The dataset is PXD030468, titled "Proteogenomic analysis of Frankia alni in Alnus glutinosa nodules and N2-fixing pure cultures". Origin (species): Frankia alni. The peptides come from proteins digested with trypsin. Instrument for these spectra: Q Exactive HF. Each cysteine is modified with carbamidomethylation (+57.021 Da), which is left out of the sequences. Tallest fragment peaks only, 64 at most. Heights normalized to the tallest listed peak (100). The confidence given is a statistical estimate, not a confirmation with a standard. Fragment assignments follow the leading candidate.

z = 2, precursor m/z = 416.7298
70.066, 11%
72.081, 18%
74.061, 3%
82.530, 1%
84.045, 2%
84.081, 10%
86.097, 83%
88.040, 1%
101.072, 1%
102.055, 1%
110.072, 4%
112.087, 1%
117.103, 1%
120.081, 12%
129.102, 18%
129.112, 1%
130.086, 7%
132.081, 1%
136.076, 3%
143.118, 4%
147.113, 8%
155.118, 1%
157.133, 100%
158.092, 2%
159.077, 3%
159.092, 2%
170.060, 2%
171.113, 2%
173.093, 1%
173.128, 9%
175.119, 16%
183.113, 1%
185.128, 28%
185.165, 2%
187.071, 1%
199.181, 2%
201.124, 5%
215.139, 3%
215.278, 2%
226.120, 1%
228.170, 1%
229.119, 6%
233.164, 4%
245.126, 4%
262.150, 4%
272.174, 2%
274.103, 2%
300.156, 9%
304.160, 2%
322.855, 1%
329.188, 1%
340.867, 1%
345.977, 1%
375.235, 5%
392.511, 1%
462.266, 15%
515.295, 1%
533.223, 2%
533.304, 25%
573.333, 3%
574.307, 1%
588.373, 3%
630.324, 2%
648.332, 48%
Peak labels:
imm L/I 86.10
imm D 88.04
imm R-NH3 112.09
imm R 129.11
a2+ 157.13
y1-NH3+ 158.09
internal-AS 159.08
internal-SL-CO 173.13
y1+ 175.12
internal-SL-H2O 183.11
b2+ 185.13
internal-DA 187.07
internal-SL 201.12
internal-LD 229.12
y2-NH3+ 245.13
y2+ 262.15
internal-DAS 274.10
b3+ 300.16
y3+ 375.24
y4+ 462.27
y5-H2O+ 515.30
y5+ 533.30
y6-H2O+ 630.32
y6+ 648.33
Peptide: ALDASLSR
Estimated confidence: very strong, 99%
Modified residues: none | Elemental formula: C34H61N11O13 | Share of listed intensity explained: 71% | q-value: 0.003 | Observed mass: 831.445 Da